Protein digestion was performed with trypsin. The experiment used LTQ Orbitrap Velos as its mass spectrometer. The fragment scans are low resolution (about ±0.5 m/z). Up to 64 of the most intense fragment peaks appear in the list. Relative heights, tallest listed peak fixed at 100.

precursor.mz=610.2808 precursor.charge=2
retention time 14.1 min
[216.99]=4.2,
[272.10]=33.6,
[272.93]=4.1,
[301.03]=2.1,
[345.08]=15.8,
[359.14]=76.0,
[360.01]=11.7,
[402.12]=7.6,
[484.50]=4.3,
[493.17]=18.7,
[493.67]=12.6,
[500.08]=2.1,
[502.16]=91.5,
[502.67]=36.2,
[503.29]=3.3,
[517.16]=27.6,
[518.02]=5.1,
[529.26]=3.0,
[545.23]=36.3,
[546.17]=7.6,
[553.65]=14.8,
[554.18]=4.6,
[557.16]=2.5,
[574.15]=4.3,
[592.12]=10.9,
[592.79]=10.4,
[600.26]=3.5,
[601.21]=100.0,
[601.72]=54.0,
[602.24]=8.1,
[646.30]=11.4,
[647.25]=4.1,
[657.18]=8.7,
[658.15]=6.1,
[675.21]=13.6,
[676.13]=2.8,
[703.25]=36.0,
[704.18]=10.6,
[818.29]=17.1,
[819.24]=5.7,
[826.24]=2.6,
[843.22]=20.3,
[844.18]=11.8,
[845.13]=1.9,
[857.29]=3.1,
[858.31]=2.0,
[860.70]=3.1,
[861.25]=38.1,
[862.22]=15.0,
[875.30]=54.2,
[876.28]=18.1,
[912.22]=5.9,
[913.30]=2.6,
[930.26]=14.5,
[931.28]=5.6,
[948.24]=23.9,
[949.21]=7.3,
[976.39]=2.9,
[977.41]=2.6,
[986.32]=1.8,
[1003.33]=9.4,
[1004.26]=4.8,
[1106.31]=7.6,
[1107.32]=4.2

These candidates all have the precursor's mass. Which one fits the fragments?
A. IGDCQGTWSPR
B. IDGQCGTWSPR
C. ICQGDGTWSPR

C.

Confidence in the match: secure
Ions assigned: 216.99 b2, 272.10 y2, 345.08 b3, 359.14 y3, 360.01 y3 isotope, 402.12 b4, 493.17 y9-H2O 2+, 500.08 b5-NH3, 502.16 y9 2+, 517.16 b5, 518.02 b5 isotope, 545.23 y4, 553.65 y10 2+, 557.16 b6-NH3, 574.15 b6, 601.21 precursor-H2O 2+, 646.30 y5, 657.18 b7-H2O, 675.21 b7, 676.13 b7 isotope, 703.25 y6, 704.18 y6 isotope, 818.29 y7, 819.24 y7 isotope, 843.22 b8-H2O, 844.18 b8-H2O isotope, 857.29 y8-H2O, 861.25 b8, 862.22 b8 isotope, 875.30 y8, 876.28 y8 isotope, 930.26 b9-H2O, 948.24 b9, 949.21 b9 isotope, 986.32 y9-NH3, 1003.33 y9, 1004.26 y9 isotope, 1106.31 y10, 1107.32 y10 isotope